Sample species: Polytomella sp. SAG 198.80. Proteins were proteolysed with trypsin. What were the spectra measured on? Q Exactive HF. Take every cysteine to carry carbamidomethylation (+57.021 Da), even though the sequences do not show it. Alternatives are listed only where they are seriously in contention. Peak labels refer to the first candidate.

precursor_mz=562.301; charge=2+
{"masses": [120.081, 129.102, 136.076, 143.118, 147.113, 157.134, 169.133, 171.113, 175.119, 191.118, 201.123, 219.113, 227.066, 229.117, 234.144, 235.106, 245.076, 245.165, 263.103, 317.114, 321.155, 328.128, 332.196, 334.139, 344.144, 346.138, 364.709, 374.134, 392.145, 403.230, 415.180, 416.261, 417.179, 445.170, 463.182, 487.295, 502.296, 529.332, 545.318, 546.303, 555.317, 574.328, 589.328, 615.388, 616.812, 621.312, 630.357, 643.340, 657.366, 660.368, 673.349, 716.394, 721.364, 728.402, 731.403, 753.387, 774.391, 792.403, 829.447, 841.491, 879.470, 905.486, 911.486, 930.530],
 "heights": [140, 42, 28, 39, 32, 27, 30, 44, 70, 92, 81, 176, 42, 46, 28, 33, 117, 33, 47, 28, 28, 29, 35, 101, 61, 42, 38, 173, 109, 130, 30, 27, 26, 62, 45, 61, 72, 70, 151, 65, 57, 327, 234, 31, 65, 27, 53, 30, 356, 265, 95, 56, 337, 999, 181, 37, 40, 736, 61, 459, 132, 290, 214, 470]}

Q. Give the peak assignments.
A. y1 = 175.119 | y3 = 416.261 | y4 = 487.295 | y5 = 574.328 | y6 = 721.364 | y7 = 792.403 | y8 = 905.486 | b2 = 219.113 | b3 = 332.196 | b4 = 403.230 | y6-CH4SO = 657.366 | y7-CH4SO = 728.402 | y7-H2O = 774.391 | y8-CH4SO = 841.491 | a2 = 191.118 | F immonium = 120.081

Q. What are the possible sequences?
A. FAIAM[Oxidation]SAIQR (0.99)

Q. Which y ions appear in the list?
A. y1, y3, y4, y5, y6, y7 and y8.